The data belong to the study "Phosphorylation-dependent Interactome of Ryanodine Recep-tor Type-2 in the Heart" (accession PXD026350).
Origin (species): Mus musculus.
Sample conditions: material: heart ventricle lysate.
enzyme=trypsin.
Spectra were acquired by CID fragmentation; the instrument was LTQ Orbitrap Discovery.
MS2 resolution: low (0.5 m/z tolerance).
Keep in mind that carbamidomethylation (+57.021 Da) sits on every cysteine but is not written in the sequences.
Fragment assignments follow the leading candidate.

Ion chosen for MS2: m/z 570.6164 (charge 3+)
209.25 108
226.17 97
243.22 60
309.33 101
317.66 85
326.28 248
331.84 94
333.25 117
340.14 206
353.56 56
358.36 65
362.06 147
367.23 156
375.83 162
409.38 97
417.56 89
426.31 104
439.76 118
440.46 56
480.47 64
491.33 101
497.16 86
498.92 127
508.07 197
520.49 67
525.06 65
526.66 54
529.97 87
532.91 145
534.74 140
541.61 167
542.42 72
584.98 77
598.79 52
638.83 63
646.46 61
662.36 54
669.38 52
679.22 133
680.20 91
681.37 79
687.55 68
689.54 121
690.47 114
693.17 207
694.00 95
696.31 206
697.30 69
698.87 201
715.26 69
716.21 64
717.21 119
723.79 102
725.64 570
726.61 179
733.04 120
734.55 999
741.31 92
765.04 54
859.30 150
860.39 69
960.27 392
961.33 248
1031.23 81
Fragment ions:
243.22 → b2
333.25 → y3
340.14 → b6²⁺
375.83 → b7²⁺
426.31 → b8²⁺
525.06 → b5-NH3
584.98 → y10²⁺
679.22 → b6
689.54 → b12²⁺
696.31 → y6
697.30 → y6 iso1
698.87 → y12²⁺
723.79 → b13-H2O²⁺
725.64 → y13-H2O²⁺ or y13-NH3²⁺
733.04 → b13²⁺
734.55 → y13²⁺
859.30 → y7
860.39 → y7 iso1
960.27 → y8
961.33 → y8 iso1
1031.23 → y9
Proposed peptides:
1. NKANNHATYYAESVK (near certain, 99%)
Modifications: none | Formula: C74H112N22O25 | Calculated mass: 1708.8169 Da | Mass error: +6.1 ppm | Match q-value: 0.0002 | Source protein: Immunoglobulin heavy variable 6-6 (Ighv6-6, A0A075B5T3) | Residues: 72-86 | Organism: Mus musculus | Neutral mass: 1708.827 Da | Stretches of unproven order: N1-K2, Y10-E12, V14-K15